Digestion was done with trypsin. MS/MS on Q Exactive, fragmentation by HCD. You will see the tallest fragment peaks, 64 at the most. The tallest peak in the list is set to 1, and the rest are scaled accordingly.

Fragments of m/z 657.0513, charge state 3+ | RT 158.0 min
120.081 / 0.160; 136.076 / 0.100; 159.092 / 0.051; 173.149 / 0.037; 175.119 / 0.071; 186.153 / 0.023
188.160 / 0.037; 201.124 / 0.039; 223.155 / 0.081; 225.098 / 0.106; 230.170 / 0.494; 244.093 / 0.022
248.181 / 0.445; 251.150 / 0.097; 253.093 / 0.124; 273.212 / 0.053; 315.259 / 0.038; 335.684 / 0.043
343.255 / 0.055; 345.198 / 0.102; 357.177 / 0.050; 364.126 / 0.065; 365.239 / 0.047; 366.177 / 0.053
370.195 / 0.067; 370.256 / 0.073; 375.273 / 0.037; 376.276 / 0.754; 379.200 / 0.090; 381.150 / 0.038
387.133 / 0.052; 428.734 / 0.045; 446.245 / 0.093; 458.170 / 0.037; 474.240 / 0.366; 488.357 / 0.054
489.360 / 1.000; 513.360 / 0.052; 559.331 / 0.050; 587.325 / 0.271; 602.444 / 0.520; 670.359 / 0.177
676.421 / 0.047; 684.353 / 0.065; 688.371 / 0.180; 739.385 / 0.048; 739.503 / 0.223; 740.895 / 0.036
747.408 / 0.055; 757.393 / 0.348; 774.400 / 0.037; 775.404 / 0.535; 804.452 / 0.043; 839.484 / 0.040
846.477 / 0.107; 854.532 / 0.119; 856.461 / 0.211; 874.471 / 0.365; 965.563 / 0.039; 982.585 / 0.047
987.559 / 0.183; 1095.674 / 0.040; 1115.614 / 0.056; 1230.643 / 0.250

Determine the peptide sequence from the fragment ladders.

Converting the precursor at m/z 657.0513 (3+) to neutral mass gives 1968.132 Da.

y ladder from the C-terminus, baseline water + proton = 19.018:
y1 376.276: +357.258 = K(+229.16)
y2 489.360: +113.084 = L/I
y3 602.444: +113.084 = L/I
y4 739.503: +137.059 = H
y5 854.532: +115.029 = D
y6 982.585: +128.053 = Q
y7 1095.674: +113.089 = L/I
Beyond the last y ion, up to the whole peptide (MH+): 873.47 = a stretch that the mass alone does not identify

The b ions, taken from the N-terminus, build up from a proton (1.007):
b1 345.198: +344.191 = D with the terminal +229.16
b2 474.240: +129.042 = E
b3 587.325: +113.085 = L/I
b4 688.371: +101.046 = T
b5 775.404: +87.033 = S
b6 874.471: +99.067 = V
b7 987.559: +113.088 = L/I
b8 1115.614: +128.055 = Q
b9 1230.643: +115.029 = D

Peptide: [TMT6plex]-DEITSVLQDHLIK[TMT6plex] | calculated mass: 1968.130 Da. The ladders do not distinguish L from I.

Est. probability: 0.99
Fragment assignments:
ion	m/z
int(HL-CO)	223.155
int(DH-CO)	225.098
cleaved tag	230.170
int(QD)	244.093
int(HL)	251.150
int(DH)	253.093
b1	345.198
int(LQD)	357.177
int(DHL)	366.177
y4++	370.256
y1	376.276
int(QDH)	381.150
a2	446.245
b2	474.240
y2	489.360
a3	559.331
b3	587.325
y3	602.444
b4-H2O	670.359
b10++	684.353
b4	688.371
y4	739.503
b11++	740.895
a5	747.408
b5-H2O	757.393
b5	775.404
a6	846.477
y5	854.532
b6-H2O	856.461
b6	874.471
y6-NH3	965.563
y6	982.585
b7	987.559
y7	1095.674
b8	1115.614
b9	1230.643